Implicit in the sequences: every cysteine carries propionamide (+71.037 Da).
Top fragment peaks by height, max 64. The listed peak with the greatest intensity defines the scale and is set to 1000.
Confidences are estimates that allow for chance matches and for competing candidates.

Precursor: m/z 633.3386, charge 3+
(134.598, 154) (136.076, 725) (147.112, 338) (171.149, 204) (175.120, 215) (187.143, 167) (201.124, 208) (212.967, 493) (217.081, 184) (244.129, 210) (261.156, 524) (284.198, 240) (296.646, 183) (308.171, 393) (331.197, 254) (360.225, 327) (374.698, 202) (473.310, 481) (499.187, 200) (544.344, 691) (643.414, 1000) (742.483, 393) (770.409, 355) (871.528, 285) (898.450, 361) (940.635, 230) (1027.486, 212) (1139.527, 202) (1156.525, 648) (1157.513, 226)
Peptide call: LGHIFTNDEEVVALVNK
Confidence: very strong, 99%
Mods: none; Precursor error: -0.3 ppm; Share of listed intensity explained: 59%; Backbone bonds with an ion: 10 of 16; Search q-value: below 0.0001; Residues whose order the peaks leave open: L1-H3, I4-D8
Assigned peaks: y1 (147.112), y2-17 (244.129), y2 (261.156), int. VAL (284.198), b3 (308.171), y3 (360.225), y4 (473.310), y5 (544.344), y6 (643.414), y7 (742.483), y8 (871.528), b8 (898.450), b9 (1027.486), b10 (1156.525)

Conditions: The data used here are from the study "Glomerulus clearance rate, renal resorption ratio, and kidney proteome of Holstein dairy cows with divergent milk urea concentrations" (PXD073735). The specimen is from Bos taurus. Sample conditions: strain: German Holstein; material: kidney cortex and medulla; medium: total mixed ration, 15% crude protein. enzyme=trypsin. The mass spectrometer used for acquisition was Q Exactive HF.